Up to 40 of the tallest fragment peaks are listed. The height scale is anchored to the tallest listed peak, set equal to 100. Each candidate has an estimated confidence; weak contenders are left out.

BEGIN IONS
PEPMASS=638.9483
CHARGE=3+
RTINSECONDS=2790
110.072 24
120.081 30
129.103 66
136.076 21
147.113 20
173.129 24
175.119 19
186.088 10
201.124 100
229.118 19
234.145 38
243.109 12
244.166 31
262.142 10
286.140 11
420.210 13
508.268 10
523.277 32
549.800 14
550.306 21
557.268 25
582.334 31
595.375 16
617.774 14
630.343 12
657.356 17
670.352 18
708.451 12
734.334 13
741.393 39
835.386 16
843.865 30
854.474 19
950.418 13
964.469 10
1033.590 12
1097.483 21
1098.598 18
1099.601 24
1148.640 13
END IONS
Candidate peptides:
#1 DLGYTMHFDTSSGQAER	secure
Calculated monoisotopic mass: 1913.8214 Da
Mass error: +0.9 ppm
Explained intensity: 37%
Bonds covered: 8 of 16
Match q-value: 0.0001
From protein: Meprin A, alpha (PABA peptide hydrolase), tandem duplicate 1 isoform X1 (mep1a.1, A0AC58I2X8)
Location: 298-314
Organism: Danio rerio
Observed mass: 1913.823 Da
Order taken from the database: D1-L2, Y4-M6, S11-E16
Ions assigned: a2 at 201.124, F immonium at 120.081, y15^2+ at 843.865, H immonium at 110.072, Y immonium at 136.076, y10 at 1097.483, b2 at 229.118, y1 at 175.119, y8 at 835.386, y11^2+ at 617.774, y7 at 734.334, y9 at 950.418, b3 at 286.140
Probably mixed in: ISNQEEDPFIAIHADSK [z=3] - y1 at 147.113, y2 at 234.145, y4 at 420.210, y5 at 557.268, y6 at 670.352, y7 at 741.393, y8 at 854.474, y10 at 1098.598

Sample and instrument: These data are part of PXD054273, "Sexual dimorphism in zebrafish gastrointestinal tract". Species sampled: Danio rerio. Experimental condition: material: gastrointestinal tract. Digestion: trypsin. The instrument was Q Exactive HF, and the fragmentation method was HCD.